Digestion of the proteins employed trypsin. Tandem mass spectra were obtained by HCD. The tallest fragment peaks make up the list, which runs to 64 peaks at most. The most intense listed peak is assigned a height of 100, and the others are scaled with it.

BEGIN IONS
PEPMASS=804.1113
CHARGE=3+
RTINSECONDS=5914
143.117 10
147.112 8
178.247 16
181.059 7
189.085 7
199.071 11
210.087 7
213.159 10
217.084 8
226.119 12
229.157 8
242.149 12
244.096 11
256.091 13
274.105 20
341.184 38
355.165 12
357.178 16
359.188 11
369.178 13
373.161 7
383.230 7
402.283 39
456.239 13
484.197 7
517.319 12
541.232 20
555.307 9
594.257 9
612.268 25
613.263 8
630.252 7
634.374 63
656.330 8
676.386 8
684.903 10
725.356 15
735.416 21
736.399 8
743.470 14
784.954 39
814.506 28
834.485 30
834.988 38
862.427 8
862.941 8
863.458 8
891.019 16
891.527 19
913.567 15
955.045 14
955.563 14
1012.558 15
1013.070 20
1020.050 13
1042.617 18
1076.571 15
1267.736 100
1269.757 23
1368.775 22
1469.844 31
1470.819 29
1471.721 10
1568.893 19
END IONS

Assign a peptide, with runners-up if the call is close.
ESGIDGALVVTTPQEVALLDVRK
Confidence: 99%

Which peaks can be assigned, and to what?
m/z 147.112: y1
m/z 189.085: a2
m/z 199.071: b2-H2O
m/z 213.159: int. LV
m/z 217.084: b2
m/z 226.119: int. PQ
m/z 242.149: int. GAL
m/z 256.091: b3-H2O
m/z 274.105: b3
m/z 369.178: b4-H2O
m/z 402.283: y3
m/z 484.197: b5-H2O
m/z 517.319: y4
m/z 541.232: b6-H2O
m/z 612.268: b7-H2O
m/z 634.374: y11²⁺
m/z 676.386: y12-NH3²⁺
m/z 684.903: y12²⁺
m/z 725.356: b8-H2O
m/z 735.416: y13²⁺
m/z 743.470: y6
m/z 784.954: y14²⁺
m/z 814.506: y7
m/z 834.485: y15²⁺
m/z 834.988: y15²⁺ isotope
m/z 891.019: y16²⁺
m/z 891.527: y16²⁺ isotope
m/z 913.567: y8
m/z 955.045: y18²⁺
m/z 1012.558: y19²⁺
m/z 1042.617: y9
m/z 1267.736: y11
m/z 1368.775: y12
m/z 1469.844: y13
m/z 1568.893: y14

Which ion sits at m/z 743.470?
The peak at m/z 743.470 belongs to y6, i.e. the last 6 residues (LLDVRK), charge 1+.

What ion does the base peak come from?
m/z 1267.736 is y11: the last 11 residues (PQEVALLDVRK), charge 1+.

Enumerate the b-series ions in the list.
b2 and b3.

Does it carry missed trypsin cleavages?
n = 1; after R22.